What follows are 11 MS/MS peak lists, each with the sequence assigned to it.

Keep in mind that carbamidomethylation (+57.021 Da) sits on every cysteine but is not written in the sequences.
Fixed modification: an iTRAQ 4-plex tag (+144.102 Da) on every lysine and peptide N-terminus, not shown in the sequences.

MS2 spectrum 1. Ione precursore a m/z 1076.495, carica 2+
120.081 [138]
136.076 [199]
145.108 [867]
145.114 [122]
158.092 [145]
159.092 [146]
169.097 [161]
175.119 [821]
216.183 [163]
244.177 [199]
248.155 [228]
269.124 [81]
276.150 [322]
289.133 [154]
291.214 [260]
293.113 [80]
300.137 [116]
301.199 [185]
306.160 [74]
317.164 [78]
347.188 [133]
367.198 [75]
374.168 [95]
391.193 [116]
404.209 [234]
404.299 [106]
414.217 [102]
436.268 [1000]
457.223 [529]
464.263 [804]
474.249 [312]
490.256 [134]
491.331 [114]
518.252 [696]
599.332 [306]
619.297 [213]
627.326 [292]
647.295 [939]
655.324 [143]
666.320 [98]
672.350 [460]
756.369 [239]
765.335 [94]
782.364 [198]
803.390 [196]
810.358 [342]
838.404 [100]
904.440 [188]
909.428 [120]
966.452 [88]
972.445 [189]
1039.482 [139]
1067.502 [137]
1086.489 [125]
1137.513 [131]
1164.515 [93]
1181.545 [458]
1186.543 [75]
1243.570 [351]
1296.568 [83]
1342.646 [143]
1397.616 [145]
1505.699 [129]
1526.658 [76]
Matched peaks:
| m/z | ion |
|---|---|
| 175.119 | y(1)+ |
| 391.193 | y(3)+ |
| 666.320 | y(5)+ |
| 838.404 | y(7)+ |
| 1039.482 | y(9)+ |
| 1186.543 | y(10)+ |
| 1243.570 | y(11)+ |
| 1342.646 | y(12)+ |
| 1505.699 | y(13)+ |
| 276.150 | b(1)+ |
| 347.188 | b(2)+ |
| 404.209 | b(3)+ |
| 518.252 | b(4)+ |
| 647.295 | b(5)+ |
| 810.358 | b(6)+ |
| 909.428 | b(7)+ |
| 966.452 | b(8)+ |
| 158.092 | y(1)-NH3+ |
| 374.168 | y(3)-NH3+ |
| 1296.568 | b(11)-H2O+ |
| 248.155 | a(1)+ |
| 490.256 | a(4)+ |
| 619.297 | a(5)+ |
| 782.364 | a(6)+ |
| 1067.502 | parent-H2O++ |
| 120.081 | F immonium |
| 136.076 | Y immonium |
| 145.108 | whole tag |
Candidate sequences:
#1 MAGNEYVGFSNATFQSER	very strong, 99%

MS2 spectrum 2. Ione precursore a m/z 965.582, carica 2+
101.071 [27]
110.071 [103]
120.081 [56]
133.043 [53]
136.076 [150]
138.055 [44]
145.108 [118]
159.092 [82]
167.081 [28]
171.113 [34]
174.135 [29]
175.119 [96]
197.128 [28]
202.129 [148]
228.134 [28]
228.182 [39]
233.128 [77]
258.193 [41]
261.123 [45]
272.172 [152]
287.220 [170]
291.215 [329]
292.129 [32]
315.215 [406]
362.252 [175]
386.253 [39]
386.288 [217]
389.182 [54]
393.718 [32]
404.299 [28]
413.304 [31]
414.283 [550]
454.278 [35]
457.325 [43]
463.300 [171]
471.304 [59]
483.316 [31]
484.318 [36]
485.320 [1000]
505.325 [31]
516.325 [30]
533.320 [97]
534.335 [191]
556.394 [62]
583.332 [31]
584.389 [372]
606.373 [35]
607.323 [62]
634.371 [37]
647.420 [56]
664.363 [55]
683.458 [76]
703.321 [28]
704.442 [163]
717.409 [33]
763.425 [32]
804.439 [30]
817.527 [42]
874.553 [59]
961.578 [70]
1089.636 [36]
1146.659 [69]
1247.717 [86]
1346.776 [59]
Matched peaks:
| m/z | ion |
|---|---|
| 291.215 | y(1)+ |
| 362.252 | y(2)+ |
| 463.300 | y(3)+ |
| 534.335 | y(4)+ |
| 647.420 | y(5)+ |
| 704.442 | y(6)+ |
| 817.527 | y(7)+ |
| 874.553 | y(8)+ |
| 961.578 | y(9)+ |
| 1089.636 | y(11)+ |
| 1146.659 | y(12)+ |
| 1247.717 | y(13)+ |
| 1346.776 | y(14)+ |
| 202.129 | b(1)+ |
| 315.215 | b(2)+ |
| 414.283 | b(3)+ |
| 485.320 | b(4)+ |
| 584.389 | b(5)+ |
| 683.458 | b(6)+ |
| 516.325 | y(4)-H2O+ |
| 174.135 | a(1)+ |
| 287.220 | a(2)+ |
| 386.288 | a(3)+ |
| 457.325 | a(4)+ |
| 556.394 | a(5)+ |
| 171.113 | internal-VA |
| 228.134 | internal-GLG |
| 145.108 | whole tag |
Candidate sequences:
#1 GLVAVVTGGASGLGLATAK	very strong, 99%

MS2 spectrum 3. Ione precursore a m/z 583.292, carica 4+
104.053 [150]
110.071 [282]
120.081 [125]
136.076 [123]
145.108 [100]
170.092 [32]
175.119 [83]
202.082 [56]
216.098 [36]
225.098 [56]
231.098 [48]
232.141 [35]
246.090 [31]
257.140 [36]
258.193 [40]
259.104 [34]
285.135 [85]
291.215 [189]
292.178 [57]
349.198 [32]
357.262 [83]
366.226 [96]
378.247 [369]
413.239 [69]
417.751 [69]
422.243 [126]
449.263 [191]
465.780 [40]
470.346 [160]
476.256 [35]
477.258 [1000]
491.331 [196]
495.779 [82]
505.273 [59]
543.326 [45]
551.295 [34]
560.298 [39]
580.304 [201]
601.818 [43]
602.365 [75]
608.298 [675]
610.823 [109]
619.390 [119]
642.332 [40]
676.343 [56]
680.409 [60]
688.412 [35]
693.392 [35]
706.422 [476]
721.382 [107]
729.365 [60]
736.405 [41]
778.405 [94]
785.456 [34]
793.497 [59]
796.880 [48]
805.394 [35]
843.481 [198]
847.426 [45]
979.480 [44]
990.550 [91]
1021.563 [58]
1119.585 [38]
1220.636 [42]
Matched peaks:
| m/z | ion |
|---|---|
| 291.215 | y(1)+ |
| 378.247 | y(2)+ |
| 491.331 | y(3)+ |
| 619.390 | y(4)+ |
| 706.422 | y(5)+ |
| 843.481 | y(6)+ |
| 422.243 | y(6)++ |
| 990.550 | y(7)+ |
| 495.779 | y(7)++ |
| 1119.585 | y(8)+ |
| 560.298 | y(8)++ |
| 1220.636 | y(9)+ |
| 610.823 | y(9)++ |
| 676.343 | y(10)++ |
| 805.394 | y(13)++ |
| 292.178 | b(1)+ |
| 349.198 | b(2)+ |
| 477.258 | b(3)+ |
| 608.298 | b(4)+ |
| 721.382 | b(5)+ |
| 778.405 | b(6)+ |
| 979.480 | b(8)+ |
| 602.365 | y(4)-NH3+ |
| 688.412 | y(5)-H2O+ |
| 413.239 | y(6)-H2O++ |
| 551.295 | y(8)-H2O++ |
| 601.818 | y(9)-H2O++ |
| 796.880 | y(13)-NH3++ |
| 847.426 | b(7)-H2O+ |
| 449.263 | a(3)+ |
| 580.304 | a(4)+ |
| 693.392 | a(5)+ |
| 202.082 | internal-SN |
| 216.098 | internal-SQ |
| 225.098 | internal-HS |
| 231.098 | internal-TE |
| 246.090 | internal-NM |
| 257.140 | internal-FH-CO |
| 259.104 | internal-GSN |
| 285.135 | internal-FH |
| 104.053 | M immonium |
| 110.071 | H immonium |
| 120.081 | F immonium |
| 145.108 | whole tag |
Candidate sequences:
#1 FGQMLGSNMTEFHSQISK	very strong, 99%

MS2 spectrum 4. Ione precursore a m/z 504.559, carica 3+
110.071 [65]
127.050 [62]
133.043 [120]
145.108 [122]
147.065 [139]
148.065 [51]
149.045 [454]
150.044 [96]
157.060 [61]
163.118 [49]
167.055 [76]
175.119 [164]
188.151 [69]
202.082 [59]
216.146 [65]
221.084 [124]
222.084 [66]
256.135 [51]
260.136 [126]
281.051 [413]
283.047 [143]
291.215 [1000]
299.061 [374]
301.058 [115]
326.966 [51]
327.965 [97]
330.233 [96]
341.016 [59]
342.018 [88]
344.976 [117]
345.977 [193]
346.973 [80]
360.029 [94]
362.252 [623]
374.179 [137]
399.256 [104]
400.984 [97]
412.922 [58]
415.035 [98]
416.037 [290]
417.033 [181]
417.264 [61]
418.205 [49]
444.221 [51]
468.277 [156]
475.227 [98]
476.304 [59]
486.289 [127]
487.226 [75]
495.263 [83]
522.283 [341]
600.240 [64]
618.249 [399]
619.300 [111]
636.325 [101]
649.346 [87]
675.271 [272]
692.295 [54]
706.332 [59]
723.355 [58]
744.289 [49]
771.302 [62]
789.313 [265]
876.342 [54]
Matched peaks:
| m/z | ion |
|---|---|
| 291.215 | y(1)+ |
| 362.252 | y(2)+ |
| 522.283 | y(3)+ |
| 636.325 | y(4)+ |
| 723.355 | y(5)+ |
| 260.136 | b(1)+ |
| 374.179 | b(2)+ |
| 618.249 | b(4)+ |
| 675.271 | b(5)+ |
| 789.313 | b(6)+ |
| 876.342 | b(7)+ |
| 619.300 | y(4)-NH3+ |
| 706.332 | y(5)-NH3+ |
| 600.240 | b(4)-H2O+ |
| 771.302 | b(6)-H2O+ |
| 475.227 | a(3)+ |
| 202.082 | internal-NS |
| 133.043 | C(cam) immonium |
| 145.108 | whole tag |
Candidate sequences:
#1 DNEDGNSNCAK	very strong, 99%

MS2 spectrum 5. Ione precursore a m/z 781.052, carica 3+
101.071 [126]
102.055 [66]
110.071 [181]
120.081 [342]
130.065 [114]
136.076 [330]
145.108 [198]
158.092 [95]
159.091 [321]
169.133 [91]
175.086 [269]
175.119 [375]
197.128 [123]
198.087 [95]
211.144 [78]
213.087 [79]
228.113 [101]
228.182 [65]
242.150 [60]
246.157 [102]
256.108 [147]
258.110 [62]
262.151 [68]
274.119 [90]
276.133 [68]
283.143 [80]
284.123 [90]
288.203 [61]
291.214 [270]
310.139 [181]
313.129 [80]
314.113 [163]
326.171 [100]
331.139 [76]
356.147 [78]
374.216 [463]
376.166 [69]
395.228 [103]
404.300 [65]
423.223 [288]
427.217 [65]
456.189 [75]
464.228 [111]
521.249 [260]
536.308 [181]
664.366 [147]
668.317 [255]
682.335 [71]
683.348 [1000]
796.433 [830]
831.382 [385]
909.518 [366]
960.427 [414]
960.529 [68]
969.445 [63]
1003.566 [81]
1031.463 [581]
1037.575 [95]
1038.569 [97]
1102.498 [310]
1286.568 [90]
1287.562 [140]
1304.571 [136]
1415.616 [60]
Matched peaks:
| m/z | ion |
|---|---|
| 175.119 | y(1)+ |
| 262.151 | y(2)+ |
| 464.228 | y(4)+ |
| 521.249 | y(5)+ |
| 668.317 | y(6)+ |
| 831.382 | y(7)+ |
| 960.427 | y(8)+ |
| 1031.463 | y(9)+ |
| 1102.498 | y(10)+ |
| 1304.571 | y(11)+ |
| 246.157 | b(1)+ |
| 374.216 | b(2)+ |
| 683.348 | b(5)+ |
| 796.433 | b(6)+ |
| 909.518 | b(7)+ |
| 1037.575 | b(8)+ |
| 158.092 | y(1)-NH3+ |
| 376.166 | y(3)-NH3+ |
| 1286.568 | y(11)-H2O+ |
| 1415.616 | y(12)-NH3+ |
| 213.087 | internal-PD |
| 242.150 | internal-IQ |
| 274.119 | internal-W[Oxidation]A |
| 276.133 | internal-FGA |
| 310.139 | internal-PPD |
| 326.171 | internal-PDL |
| 331.139 | internal-QW[Oxidation] |
| 423.223 | internal-PPDL |
| 536.308 | internal-PPDLI |
| 664.366 | internal-PPDLIQ |
| 101.071 | Q immonium |
| 102.055 | E immonium |
| 120.081 | F immonium |
| 136.076 | Y immonium |
| 159.091 | W immonium |
| 145.108 | whole tag |
| 1287.562 | y(11)-H2O+ isotope |
Candidate sequences:
#1 TQPPDLIQW[Oxidation]AAEYFGAMSR	very strong, 99%

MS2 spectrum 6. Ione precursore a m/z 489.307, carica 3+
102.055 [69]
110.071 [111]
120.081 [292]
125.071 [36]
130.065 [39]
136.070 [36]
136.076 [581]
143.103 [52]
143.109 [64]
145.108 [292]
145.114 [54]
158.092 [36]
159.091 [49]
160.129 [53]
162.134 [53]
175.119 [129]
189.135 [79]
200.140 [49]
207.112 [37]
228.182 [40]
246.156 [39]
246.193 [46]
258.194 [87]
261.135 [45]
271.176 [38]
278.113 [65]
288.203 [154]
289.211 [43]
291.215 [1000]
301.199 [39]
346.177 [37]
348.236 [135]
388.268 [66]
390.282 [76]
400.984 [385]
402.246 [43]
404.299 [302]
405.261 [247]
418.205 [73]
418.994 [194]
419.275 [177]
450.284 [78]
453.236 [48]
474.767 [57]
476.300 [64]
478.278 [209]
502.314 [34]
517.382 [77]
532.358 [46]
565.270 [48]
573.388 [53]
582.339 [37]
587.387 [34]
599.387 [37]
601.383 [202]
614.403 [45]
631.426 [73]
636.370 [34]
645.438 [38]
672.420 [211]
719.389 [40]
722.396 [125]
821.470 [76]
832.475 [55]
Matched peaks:
| m/z | ion |
|---|---|
| 291.215 | y(1)+ |
| 348.236 | y(2)+ |
| 419.275 | y(3)+ |
| 532.358 | y(4)+ |
| 645.438 | y(5)+ |
| 258.194 | b(1)+ |
| 478.278 | b(3)+ |
| 722.396 | b(5)+ |
| 821.470 | b(6)+ |
| 402.246 | y(3)-NH3+ |
| 450.284 | a(3)+ |
| 120.081 | F immonium |
| 136.076 | Y immonium |
| 145.108 | whole tag |
Candidate sequences:
#1 LGYPFVIIAGK	strong, 95%
Likely also present: LFPVAYNLIK (3+, m/z 489.31): y(2)+ 404.299, b(2)+ 405.261, b(3)+ 502.314, y(3)+ 517.382, b(4)+ 601.383, y(4)+ 631.426, b(5)+ 672.420

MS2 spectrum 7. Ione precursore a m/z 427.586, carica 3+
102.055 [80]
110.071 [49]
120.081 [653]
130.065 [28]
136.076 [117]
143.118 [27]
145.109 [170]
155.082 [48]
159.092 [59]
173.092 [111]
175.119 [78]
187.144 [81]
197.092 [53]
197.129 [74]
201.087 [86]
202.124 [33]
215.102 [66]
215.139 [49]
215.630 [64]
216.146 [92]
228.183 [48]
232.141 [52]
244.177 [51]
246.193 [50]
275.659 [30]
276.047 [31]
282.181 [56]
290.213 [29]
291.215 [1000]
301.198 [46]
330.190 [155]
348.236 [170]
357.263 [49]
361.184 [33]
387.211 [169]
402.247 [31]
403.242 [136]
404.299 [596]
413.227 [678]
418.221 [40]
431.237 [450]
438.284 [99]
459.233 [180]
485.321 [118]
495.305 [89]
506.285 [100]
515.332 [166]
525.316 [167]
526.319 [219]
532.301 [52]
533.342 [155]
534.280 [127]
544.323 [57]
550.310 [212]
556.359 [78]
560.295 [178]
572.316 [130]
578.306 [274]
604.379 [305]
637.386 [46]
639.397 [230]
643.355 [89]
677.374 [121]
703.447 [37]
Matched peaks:
| m/z | ion |
|---|---|
| 291.215 | y(1)+ |
| 404.299 | y(2)+ |
| 533.342 | y(3)+ |
| 604.379 | y(4)+ |
| 703.447 | y(5)+ |
| 216.146 | b(1)+ |
| 330.190 | b(2)+ |
| 431.237 | b(3)+ |
| 578.306 | b(4)+ |
| 677.374 | b(5)+ |
| 515.332 | y(3)-H2O+ |
| 413.227 | b(3)-H2O+ |
| 560.295 | b(4)-H2O+ |
| 403.242 | a(3)+ |
| 550.310 | a(4)+ |
| 173.092 | internal-AE-CO |
| 201.087 | internal-AE |
| 102.055 | E immonium |
| 120.081 | F immonium |
| 145.109 | whole tag |
Candidate sequences:
#1 ANTFVAELK	very strong, 99%

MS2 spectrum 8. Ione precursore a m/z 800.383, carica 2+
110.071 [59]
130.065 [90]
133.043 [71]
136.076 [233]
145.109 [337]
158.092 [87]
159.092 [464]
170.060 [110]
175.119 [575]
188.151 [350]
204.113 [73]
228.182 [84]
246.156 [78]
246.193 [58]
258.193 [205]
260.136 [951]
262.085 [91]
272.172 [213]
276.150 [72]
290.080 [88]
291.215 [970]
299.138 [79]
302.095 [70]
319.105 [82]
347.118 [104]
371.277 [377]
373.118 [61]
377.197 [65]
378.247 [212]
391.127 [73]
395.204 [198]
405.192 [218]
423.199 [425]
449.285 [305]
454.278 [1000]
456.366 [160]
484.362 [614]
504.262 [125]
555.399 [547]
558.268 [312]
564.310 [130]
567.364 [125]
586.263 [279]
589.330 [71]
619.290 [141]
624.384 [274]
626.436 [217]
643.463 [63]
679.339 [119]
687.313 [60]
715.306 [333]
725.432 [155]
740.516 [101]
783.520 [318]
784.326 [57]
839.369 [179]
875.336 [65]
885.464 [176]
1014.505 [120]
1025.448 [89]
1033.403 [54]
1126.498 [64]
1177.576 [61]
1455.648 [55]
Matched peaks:
| m/z | ion |
|---|---|
| 291.215 | y(1)+ |
| 454.278 | y(2)+ |
| 567.364 | y(3)+ |
| 624.384 | y(4)+ |
| 725.432 | y(5)+ |
| 885.464 | y(6)+ |
| 1014.505 | y(7)+ |
| 1177.576 | y(8)+ |
| 260.136 | b(1)+ |
| 423.199 | b(2)+ |
| 586.263 | b(3)+ |
| 715.306 | b(4)+ |
| 875.336 | b(5)+ |
| 1033.403 | b(7)+ |
| 405.192 | b(2)-H2O+ |
| 395.204 | a(2)+ |
| 558.268 | a(3)+ |
| 687.313 | a(4)+ |
| 262.085 | internal-CT |
| 290.080 | internal-EC |
| 319.105 | internal-CTG |
| 373.118 | internal-ECT-H2O |
| 391.127 | internal-ECT |
| 133.043 | C(cam) immonium |
| 136.076 | Y immonium |
| 145.109 | whole tag |
Candidate sequences:
#1 DYYECTGIYK	very strong, 99%

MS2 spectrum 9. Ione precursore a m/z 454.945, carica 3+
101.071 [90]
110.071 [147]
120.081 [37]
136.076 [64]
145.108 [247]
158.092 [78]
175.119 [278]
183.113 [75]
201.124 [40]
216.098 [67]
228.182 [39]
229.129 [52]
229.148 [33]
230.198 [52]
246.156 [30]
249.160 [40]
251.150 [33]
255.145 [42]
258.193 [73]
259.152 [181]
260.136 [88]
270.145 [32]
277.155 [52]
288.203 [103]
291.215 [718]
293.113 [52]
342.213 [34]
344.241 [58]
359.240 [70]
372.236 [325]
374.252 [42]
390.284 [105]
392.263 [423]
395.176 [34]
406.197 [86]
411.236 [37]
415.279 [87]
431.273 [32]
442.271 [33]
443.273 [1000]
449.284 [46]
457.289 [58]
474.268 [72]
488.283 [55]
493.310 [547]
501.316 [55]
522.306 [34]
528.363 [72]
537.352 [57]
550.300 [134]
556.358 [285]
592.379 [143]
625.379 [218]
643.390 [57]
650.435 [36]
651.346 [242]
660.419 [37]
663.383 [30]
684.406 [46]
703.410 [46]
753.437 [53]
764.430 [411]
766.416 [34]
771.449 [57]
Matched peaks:
| m/z | ion |
|---|---|
| 291.215 | y(1)+ |
| 392.263 | y(2)+ |
| 493.310 | y(3)+ |
| 592.379 | y(4)+ |
| 259.152 | b(1)+ |
| 372.236 | b(2)+ |
| 443.273 | b(3)+ |
| 556.358 | b(4)+ |
| 643.390 | b(5)+ |
| 771.449 | b(6)+ |
| 374.252 | y(2)-H2O+ |
| 703.410 | y(5)-NH3+ |
| 625.379 | b(5)-H2O+ |
| 753.437 | b(6)-H2O+ |
| 344.241 | a(2)+ |
| 415.279 | a(3)+ |
| 528.363 | a(4)+ |
| 183.113 | internal-IS-H2O |
| 201.124 | internal-IS |
| 216.098 | internal-SQ |
| 101.071 | Q immonium |
| 145.108 | whole tag |
Candidate sequences:
#1 NLAISQVTTK	very strong, 99%

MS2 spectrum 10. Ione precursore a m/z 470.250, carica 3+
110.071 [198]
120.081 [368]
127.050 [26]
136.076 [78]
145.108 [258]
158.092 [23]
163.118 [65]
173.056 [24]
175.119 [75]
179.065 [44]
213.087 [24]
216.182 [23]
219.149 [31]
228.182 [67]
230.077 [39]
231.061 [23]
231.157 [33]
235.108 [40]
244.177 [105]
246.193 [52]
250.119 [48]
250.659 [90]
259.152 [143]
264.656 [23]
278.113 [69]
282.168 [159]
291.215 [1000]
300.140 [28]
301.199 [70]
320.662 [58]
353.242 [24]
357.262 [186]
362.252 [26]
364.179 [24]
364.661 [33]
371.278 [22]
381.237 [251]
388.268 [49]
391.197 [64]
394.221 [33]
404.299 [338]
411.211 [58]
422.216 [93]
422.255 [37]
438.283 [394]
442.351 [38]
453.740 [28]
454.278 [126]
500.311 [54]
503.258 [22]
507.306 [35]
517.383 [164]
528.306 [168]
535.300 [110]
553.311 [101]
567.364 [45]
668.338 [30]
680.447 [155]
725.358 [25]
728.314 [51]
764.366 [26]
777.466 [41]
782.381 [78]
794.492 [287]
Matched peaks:
| m/z | ion |
|---|---|
| 291.215 | y(1)+ |
| 438.283 | y(2)+ |
| 553.311 | y(3)+ |
| 668.338 | y(4)+ |
| 725.358 | y(5)+ |
| 782.381 | y(6)+ |
| 282.168 | b(1)+ |
| 381.237 | b(2)+ |
| 528.306 | b(3)+ |
| 264.656 | b(3)++ |
| 535.300 | y(3)-H2O+ |
| 764.366 | y(6)-H2O+ |
| 353.242 | a(2)+ |
| 500.311 | a(3)+ |
| 173.056 | internal-GD |
| 230.077 | internal-GGD |
| 231.061 | internal-DD |
| 110.071 | H immonium |
| 120.081 | F immonium |
| 145.108 | whole tag |
Candidate sequences:
#1 HVFVGGDDFK	strong, 90%

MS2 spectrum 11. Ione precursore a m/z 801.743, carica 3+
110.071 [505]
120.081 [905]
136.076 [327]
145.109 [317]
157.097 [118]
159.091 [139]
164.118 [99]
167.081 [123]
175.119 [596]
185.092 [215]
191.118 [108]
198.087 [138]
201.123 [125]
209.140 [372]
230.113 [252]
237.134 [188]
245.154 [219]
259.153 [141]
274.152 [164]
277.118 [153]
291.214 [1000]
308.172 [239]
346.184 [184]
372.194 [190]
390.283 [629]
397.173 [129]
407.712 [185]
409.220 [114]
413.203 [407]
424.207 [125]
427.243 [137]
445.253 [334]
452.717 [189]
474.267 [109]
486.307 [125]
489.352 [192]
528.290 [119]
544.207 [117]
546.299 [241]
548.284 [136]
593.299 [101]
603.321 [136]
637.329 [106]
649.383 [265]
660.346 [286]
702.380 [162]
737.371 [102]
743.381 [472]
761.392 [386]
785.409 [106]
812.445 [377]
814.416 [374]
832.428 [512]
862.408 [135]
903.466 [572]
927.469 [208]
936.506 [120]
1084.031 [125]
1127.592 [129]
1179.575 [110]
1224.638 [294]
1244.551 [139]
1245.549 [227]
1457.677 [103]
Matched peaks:
| m/z | ion |
|---|---|
| 291.214 | y(1)+ |
| 390.283 | y(2)+ |
| 489.352 | y(3)+ |
| 649.383 | y(4)+ |
| 812.445 | y(5)+ |
| 927.469 | y(6)+ |
| 1127.592 | y(8)+ |
| 1224.638 | y(9)+ |
| 259.153 | b(1)+ |
| 346.184 | b(2)+ |
| 445.253 | b(3)+ |
| 546.299 | b(4)+ |
| 603.321 | b(5)+ |
| 660.346 | b(6)+ |
| 761.392 | b(7)+ |
| 832.428 | b(8)+ |
| 903.466 | b(9)+ |
| 1179.575 | b(11)+ |
| 427.243 | b(3)-H2O+ |
| 528.290 | b(4)-H2O+ |
| 743.381 | b(7)-H2O+ |
| 814.416 | b(8)-H2O+ |
| 157.097 | internal-PS-CO |
| 167.081 | internal-PS-H2O |
| 185.092 | internal-PS |
| 201.123 | internal-VT |
| 230.113 | internal-GTA |
| 277.118 | internal-FE |
| 413.203 | internal-PSLD |
| 120.081 | F immonium |
| 136.076 | Y immonium |
| 145.109 | whole tag |
Candidate sequences:
#1 NSVTGGTAAFEPSLDYCVVK	very strong, 99%

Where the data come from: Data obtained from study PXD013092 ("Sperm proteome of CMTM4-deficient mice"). The sample material stems from Mus musculus. The sample: material: sperm; itraq mix: Cmtm4 knockout and wild type. The digestion used trypsin. The instrument used was Q Exactive.